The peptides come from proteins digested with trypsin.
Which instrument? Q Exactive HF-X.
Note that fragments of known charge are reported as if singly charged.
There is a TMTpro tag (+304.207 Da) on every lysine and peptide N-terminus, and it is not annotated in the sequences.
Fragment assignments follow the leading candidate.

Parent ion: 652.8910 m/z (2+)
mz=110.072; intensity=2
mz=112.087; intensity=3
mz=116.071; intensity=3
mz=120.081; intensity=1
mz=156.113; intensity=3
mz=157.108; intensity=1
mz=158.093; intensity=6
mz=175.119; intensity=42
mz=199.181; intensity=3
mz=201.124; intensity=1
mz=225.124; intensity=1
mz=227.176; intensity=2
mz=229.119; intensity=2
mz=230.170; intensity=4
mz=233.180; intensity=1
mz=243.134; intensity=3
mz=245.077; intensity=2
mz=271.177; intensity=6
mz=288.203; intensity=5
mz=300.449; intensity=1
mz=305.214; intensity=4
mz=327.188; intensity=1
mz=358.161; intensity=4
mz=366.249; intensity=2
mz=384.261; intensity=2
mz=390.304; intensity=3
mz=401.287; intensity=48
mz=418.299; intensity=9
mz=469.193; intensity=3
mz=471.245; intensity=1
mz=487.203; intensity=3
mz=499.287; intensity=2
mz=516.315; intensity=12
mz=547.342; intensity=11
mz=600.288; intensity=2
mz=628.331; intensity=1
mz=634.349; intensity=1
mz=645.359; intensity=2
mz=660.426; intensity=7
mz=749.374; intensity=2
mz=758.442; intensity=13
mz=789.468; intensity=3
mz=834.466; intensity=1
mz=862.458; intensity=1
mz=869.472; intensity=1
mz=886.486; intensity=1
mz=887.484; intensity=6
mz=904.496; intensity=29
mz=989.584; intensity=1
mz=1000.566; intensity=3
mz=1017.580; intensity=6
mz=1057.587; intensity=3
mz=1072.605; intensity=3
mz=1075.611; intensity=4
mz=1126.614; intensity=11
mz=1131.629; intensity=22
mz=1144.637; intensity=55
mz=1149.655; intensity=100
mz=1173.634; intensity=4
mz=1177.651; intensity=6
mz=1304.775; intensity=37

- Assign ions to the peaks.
  175.119 y_1 +R, 288.203 y_2 +L, 401.287 y_3 +L, 516.315 y_4 +D, 645.359 y_5 +E, 758.442 y_6 +L, 887.484 y_7 +E, 418.299 b_1 +I, 547.342 b_2 +E, 660.426 b_3 +L, 789.468 b_4 +E, 904.496 b_5 +D, 1017.580 b_6 +L, 157.108 y_1-H2O, 158.093 y_1-NH3, 271.177 y_2-NH3, 384.261 y_3-NH3, 499.287 y_4-NH3, 628.331 y_5-NH3, 869.472 y_7-H2O, 886.486 b_5-H2O, 390.304 a_1, 989.584 a_6, 1304.775 p, 199.181 internal LL-CO, 201.124 internal DL-CO, 225.124 internal EL-H2O, 227.176 internal LL, 229.119 internal DL, 243.134 internal EL, 245.077 internal ED, 358.161 internal LED, 471.245 internal LEDL, 487.203 internal ELED, 112.087 imm(R-NH3), 305.214 cleaved tag

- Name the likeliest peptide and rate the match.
  #1 IELEDLLR - confident, 99%

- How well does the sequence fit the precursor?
  m/z calculated: 652.8909. Resulting error: +0.2 ppm.

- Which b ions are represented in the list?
  b1, b2, b3, b4, b5 and b6.

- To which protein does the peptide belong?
  Biglycan (BGN, P21810), residues 244 to 251.